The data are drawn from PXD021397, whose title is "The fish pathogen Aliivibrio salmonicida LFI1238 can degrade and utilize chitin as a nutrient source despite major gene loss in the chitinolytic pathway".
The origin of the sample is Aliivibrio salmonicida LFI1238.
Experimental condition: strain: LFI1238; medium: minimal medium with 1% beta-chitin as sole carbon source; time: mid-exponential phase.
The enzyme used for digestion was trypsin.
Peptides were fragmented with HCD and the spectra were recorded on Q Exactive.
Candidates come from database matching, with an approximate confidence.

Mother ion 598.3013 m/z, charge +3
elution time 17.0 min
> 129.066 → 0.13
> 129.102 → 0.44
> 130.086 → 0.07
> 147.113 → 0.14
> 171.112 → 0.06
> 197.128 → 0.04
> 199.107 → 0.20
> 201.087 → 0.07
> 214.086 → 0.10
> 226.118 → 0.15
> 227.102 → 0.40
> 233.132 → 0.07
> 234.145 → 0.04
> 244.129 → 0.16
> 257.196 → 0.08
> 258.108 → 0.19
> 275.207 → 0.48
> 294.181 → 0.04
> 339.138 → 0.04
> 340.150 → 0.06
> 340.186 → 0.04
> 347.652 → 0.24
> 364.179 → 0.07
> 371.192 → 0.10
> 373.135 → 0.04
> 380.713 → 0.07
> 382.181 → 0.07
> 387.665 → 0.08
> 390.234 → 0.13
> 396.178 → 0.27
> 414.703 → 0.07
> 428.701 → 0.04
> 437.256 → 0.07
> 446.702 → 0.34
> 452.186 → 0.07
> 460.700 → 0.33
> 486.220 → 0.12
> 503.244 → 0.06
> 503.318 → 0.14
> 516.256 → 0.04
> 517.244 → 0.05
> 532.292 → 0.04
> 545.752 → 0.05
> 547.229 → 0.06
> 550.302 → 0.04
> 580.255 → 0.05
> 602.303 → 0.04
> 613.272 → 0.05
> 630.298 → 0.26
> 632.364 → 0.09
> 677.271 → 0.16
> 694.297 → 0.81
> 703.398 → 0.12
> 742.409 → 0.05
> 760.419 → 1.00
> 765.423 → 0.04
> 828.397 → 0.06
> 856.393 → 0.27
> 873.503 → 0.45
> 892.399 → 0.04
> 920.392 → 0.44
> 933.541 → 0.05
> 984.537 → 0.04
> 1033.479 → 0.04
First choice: FM[Oxidation]RENPEIGAELDKK (firm, 99%)
Modified residues: oxidation on M2
Chemical formula: C77H125N21O26S
Calculated monoisotopic mass: 1791.8825 Da
Matched intensity: 84%
Bonds covered: 11 of 14
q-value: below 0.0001
Source protein: Protein RecA (recA, B6ENH8)
Location: 307-321
Taxon: Aliivibrio salmonicida
Residues the ladder does not order: F1-E4
Marked peaks:
y7 760.419
b5 694.297
y2 275.207
y8 873.503
b7 920.392
y1-H2O 129.102
int(PE) 227.102
b7 2+ 460.700
b7-CH4SO 856.393
b6 2+ 396.178
b5-CH4SO 630.298
b5 2+ 347.652
int(PE-CO) 199.107
int(GAE) 258.108
int(DK) 244.129
b5-NH3 677.271
y1 147.113
y4 503.318
int(GA) 129.066
y3 390.234
y6 703.398
int(EIGA) 371.192
y5 632.364
b6-NH3 2+ 387.665
y2-H2O 257.196
b7-NH3 2+ 452.186
y1-NH3 130.086
y8 2+ 437.256
int(AE) 201.087
y7 2+ 380.713
int(IG) 171.112
int(M[Oxidation]REN) 547.229
y7-H2O 742.409
b9 2+ 545.752
b4 580.255
b8 2+ 517.244
y10 2+ 550.302
a7 892.399
b5-NH3 2+ 339.138
int(PEI) 340.186
b8 1033.479
y9-H2O 984.537
b4-CH4SO 516.256